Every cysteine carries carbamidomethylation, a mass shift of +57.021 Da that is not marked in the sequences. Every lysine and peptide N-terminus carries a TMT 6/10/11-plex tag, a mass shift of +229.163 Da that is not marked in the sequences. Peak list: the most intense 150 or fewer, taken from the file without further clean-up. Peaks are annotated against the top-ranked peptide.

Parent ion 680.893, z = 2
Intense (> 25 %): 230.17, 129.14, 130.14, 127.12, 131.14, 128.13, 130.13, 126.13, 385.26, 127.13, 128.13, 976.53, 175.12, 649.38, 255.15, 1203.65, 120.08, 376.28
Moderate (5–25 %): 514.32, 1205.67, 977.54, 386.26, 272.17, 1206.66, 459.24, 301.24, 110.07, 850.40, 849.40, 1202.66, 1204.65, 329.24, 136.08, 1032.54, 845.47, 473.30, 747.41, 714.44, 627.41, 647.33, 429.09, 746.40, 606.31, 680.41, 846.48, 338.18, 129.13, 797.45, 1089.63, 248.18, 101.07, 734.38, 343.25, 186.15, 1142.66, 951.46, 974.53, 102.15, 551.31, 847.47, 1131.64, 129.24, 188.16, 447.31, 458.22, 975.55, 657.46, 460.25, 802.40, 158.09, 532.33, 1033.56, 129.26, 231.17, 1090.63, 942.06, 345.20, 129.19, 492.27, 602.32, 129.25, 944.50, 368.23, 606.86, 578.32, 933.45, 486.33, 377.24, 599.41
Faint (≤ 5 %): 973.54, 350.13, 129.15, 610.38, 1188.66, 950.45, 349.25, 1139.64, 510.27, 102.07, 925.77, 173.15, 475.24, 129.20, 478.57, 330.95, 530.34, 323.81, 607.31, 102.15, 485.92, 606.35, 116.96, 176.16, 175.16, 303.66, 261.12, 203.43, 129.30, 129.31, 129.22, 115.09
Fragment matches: 175.12 y1 +R, 272.17 y2 +P, 385.26 y3 +L, 734.38 y6 +SFD, 1032.54 y9 +GQI, 329.24 b1 +V, 514.32 b3 +GQ, 627.41 b4 +I, 714.44 b5 +S, 976.53 b7 +FD, 158.09 y1-NH3, 255.15 y2-NH3, 368.23 y3-NH3, 610.38 b4-NH3, 301.24 a1, 486.33 a3, 350.13 internal SFD, 101.07 Q immonium, 120.08 F immonium, 230.17 tag ion, 126.13 tag reporter, 127.12 tag reporter, 127.13 tag reporter, 128.13 tag reporter, 128.13 tag reporter, 129.13 tag reporter, 129.14 tag reporter, 130.13 tag reporter, 130.14 tag reporter, 131.14 tag reporter, 231.17 tag ion+i, 386.26 y3+i, 977.54 b7+i
Interpretation: VGQISFDLPR
Estimated probability: 99%
PTMs: only the fixed ones
Elemental formula: C59[13C]4H102N15[15N]O17
Explained intensity: 62%
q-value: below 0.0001
Protein's organism: Rattus norvegicus
Order not fixed by the main ion series: G2-Q3, F6-D7

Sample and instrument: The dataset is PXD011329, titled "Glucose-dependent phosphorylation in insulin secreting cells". Biological source: Rattus norvegicus. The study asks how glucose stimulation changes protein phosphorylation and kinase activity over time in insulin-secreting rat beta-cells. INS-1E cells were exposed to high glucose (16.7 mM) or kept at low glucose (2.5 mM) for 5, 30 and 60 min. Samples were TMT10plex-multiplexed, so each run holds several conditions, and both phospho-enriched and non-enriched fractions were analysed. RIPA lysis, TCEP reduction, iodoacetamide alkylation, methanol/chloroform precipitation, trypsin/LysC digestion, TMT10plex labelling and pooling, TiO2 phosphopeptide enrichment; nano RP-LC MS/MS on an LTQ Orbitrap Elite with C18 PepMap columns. Experimental condition: strain: INS-1E; material: cell lysate; medium: Krebs-Ringer bicarbonate HEPES buffer; multiplexed conditions: high glucose 16.7 mM and low glucose 2.5 mM at 5, 30 and 60 min. The proteins underwent trypsin digestion. Spectrometer: LTQ Orbitrap Elite.